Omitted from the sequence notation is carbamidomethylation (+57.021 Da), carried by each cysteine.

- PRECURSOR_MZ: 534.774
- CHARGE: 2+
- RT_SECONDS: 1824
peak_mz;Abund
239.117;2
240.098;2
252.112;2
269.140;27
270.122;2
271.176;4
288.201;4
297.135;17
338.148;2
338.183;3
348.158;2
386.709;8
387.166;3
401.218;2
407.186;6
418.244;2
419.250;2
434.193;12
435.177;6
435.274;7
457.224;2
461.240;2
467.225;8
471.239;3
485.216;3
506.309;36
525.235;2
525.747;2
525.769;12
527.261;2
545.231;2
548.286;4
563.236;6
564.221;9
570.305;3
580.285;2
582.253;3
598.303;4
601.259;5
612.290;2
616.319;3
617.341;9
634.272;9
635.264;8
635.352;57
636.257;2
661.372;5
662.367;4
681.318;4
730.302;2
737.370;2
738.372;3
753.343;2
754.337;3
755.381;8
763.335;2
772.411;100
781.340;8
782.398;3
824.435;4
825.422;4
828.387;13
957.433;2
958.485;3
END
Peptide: not identified
Observed mass: 1067.533 Da

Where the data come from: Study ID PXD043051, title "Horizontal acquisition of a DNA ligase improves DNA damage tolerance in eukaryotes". The analysed material came from Adineta vaga. Conditions of this sample: material: whole animal soluble protein extract. Protease for the digest: trypsin. The instrument used was timsTOF Pro.